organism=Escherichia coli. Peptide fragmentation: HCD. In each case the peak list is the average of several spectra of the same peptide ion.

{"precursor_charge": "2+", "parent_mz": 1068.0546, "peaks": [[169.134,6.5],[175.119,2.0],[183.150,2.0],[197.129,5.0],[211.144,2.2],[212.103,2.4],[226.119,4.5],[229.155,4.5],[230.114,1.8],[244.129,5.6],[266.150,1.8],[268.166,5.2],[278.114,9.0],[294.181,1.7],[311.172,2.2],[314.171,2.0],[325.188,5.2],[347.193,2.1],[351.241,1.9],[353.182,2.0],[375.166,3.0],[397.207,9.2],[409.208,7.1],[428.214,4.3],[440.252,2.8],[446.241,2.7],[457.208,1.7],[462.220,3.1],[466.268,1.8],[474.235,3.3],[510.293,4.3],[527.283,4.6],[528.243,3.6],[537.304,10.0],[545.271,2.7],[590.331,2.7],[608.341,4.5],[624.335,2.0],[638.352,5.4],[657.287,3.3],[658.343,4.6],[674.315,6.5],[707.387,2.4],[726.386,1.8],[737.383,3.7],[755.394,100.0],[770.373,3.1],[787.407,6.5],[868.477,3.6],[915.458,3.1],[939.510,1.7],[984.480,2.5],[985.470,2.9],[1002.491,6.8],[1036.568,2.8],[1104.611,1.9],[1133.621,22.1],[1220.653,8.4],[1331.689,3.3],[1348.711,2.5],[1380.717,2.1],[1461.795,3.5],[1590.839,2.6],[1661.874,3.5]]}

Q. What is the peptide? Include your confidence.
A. YNPVAELQSPPAIPPVDKAE [99%]

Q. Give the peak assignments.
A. 755.394 [y(7)], 1133.621 [y(11)], 537.304 [internal-PPVDK], 397.207 [internal-PVAE], 278.114 [b(2)], 1220.653 [y(12)], 409.208 [internal-PPVD], 1002.491 [b(9)], 674.315 [b(6)], 169.134 [internal-PV-CO], 244.129 [internal-DK], 638.352 [internal-PVAELQ], 268.166 [internal-PVA], 197.129 [internal-PV], 658.343 [y(6)], 608.341 [internal-PPVDKA], 510.293 [internal-PVAEL], 737.383 [y(7)-H2O], 528.243 [b(5)-NH3], 868.477 [y(8)], 1461.795 [y(14)], 1661.874 [y(16)], 474.235 [b(4)], 1331.689 [y(13)-NH3], 657.287 [b(6)-NH3], 915.458 [b(8)], 770.373 [b(7)-NH3], 462.220 [y(4)], 375.166 [b(3)], 985.470 [b(9)-NH3], 440.252 [internal-PVDK], 1036.568 [y(10)], 446.241 [a(4)], 545.271 [b(5)], 1590.839 [y(15)], 1348.711 [y(13)], 984.480 [b(9)-H2O], 212.103 [internal-NP], 211.144 [internal-IP], 311.172 [internal-NPV], 1380.717 [b(13)], 347.193 [y(3)], 314.171 [internal-AEL], 183.150 [internal-IP-CO], 353.182 [internal-SPPA], 266.150 [internal-PPA], 294.181 [internal-PPV], 939.510 [y(9)], 457.208 [b(4)-NH3]

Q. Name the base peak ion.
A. The ion y(7) accounts for m/z 755.394: the last 7 residues (PPVDKAE), charge 1+.

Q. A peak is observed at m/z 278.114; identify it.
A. For m/z 278.114, the assignment is b(2): the first 2 residues (YN), charge 1+.

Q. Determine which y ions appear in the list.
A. y3, y4, y6, y7, y8, y9, y10, y11, y12, y13, y14, y15 and y16.